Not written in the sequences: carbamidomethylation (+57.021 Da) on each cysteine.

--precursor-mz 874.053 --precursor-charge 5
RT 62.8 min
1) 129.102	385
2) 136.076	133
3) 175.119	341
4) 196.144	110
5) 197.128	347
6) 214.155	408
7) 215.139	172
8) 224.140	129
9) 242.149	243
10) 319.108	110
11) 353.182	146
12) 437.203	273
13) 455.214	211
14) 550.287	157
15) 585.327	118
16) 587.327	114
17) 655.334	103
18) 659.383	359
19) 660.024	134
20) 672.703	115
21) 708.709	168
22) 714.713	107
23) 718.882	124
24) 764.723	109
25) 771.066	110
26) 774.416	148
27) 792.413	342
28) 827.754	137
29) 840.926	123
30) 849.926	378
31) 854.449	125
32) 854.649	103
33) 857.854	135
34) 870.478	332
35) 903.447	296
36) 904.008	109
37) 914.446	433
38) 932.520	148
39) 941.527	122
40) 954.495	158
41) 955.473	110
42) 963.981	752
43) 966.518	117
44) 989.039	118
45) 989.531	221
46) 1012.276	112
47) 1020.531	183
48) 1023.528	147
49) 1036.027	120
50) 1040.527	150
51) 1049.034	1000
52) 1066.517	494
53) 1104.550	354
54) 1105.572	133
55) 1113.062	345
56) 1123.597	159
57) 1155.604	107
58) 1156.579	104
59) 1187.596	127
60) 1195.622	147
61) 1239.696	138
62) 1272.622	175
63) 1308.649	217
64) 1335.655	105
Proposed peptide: QLETLGQEKLKLEAELGNM[Oxidation]QGLVEDFKNKYEDEINKR - highly likely
Modified residues: oxidation on M19; Explained intensity: 65%; Bonds covered: 16 of 36; Stretches of unproven order: Q1-L2, E3-L5, G6-M19, N28-K29, E33-K36
Marked peaks:
1049.034	y(17)++
963.981	y(15)++
1066.517	y(8)+
914.446	y(14)++
214.155	a(2)+
849.926	y(13)++
659.383	y(5)+
1104.550	y(18)-NH3++
197.128	int TL-H2O
1113.062	y(18)++
792.413	y(12)++
175.119	y(1)+
903.447	y(7)+
242.149	b(2)+
989.531	b(18)-NH3++
1308.649	y(10)+
455.214	b(4)-NH3+
1020.531	y(16)++
215.139	int TL
1123.597	b(10)-NH3+
1040.527	y(17)-NH3++
774.416	y(6)+
353.182	b(3)-H2O+
136.076	Imm-Y
224.140	b(2)-H2O+
718.882	y(11)++
840.926	y(13)-H2O++
989.039	b(18)-H2O++
585.327	b(5)+
319.108	int GNM[Oxidation]
955.473	y(15)-NH3++
714.713	b(19)+++

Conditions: The sample under study is from Homo sapiens. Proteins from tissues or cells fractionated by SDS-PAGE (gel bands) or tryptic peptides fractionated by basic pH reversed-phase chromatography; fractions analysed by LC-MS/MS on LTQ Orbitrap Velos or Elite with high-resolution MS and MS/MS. Sample details: clinical group: histologically normal; time: fetal; material: ovary; extract: basic reversed-phase peptide fractionation; method: basic reversed-phase fractionation, LTQ Orbitrap Elite; fraction: 01. For digestion, trypsin was used. Tandem mass spectra were obtained by HCD.